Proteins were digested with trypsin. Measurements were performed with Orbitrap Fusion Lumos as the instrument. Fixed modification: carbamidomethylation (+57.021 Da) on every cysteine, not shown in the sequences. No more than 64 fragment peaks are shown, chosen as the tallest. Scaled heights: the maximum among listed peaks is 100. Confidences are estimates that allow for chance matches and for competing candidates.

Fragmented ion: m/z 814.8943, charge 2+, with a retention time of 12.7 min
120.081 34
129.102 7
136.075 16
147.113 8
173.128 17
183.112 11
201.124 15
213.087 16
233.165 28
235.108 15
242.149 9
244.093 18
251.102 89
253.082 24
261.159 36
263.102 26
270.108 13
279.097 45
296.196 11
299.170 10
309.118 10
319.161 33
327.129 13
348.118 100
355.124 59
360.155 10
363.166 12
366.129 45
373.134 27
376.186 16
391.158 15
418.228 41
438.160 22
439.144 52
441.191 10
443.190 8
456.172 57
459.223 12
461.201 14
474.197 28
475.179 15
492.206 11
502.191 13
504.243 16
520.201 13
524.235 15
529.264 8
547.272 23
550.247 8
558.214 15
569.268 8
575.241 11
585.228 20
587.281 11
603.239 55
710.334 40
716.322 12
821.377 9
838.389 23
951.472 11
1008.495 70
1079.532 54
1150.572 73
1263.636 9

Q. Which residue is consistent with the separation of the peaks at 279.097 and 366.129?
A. The two peaks differ by 87.032; this matches serine (S), residue mass 87.032.

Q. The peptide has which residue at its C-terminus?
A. Lysine (K).

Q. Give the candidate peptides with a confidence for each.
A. {"DYSIAAGLQYEVGDK": "99%"}

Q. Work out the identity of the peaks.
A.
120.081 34 ?
129.102 7 y1-H2O
136.075 16 immonium Y
147.113 8 y1
173.128 17 internal SI-CO
183.112 11 internal SI-H2O
201.124 15 internal SI
213.087 16 ?
233.165 28 ?
235.108 15 ?
242.149 9 internal LQ
244.093 18 ?
251.102 89 a2
253.082 24 ?
261.159 36 ?
263.102 26 ?
270.108 13 ?
279.097 45 b2
296.196 11 ?
299.170 10 internal GLQ
309.118 10 ?
319.161 33 y3
327.129 13 ?
348.118 100 b3-H2O
355.124 59 ?
360.155 10 ?
363.166 12 ?
366.129 45 b3
373.134 27 ?
376.186 16 ?
391.158 15 ?
418.228 41 y4
438.160 22 ?
439.144 52 ?
441.191 10 ?
443.190 8 ?
456.172 57 ?
459.223 12 ?
461.201 14 b4-H2O
474.197 28 ?
475.179 15 ?
492.206 11 ?
502.191 13 ?
504.243 16 ?
520.201 13 ?
524.235 15 ?
529.264 8 y5-H2O
547.272 23 y5
550.247 8 b5
558.214 15 ?
569.268 8 ?
575.241 11 ?
585.228 20 ?
587.281 11 ?
603.239 55 ?
710.334 40 y6
716.322 12 ?
821.377 9 ?
838.389 23 y7
951.472 11 y8
1008.495 70 y9
1079.532 54 y10
1150.572 73 y11
1263.636 9 ?

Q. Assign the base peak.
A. The identity of the m/z 348.118 peak is b3-H2O: the first 3 residues (DYS), charge 1+ after loss of water.

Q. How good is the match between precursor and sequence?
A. Theoretical m/z = 814.8938, thus error = +0.7 ppm.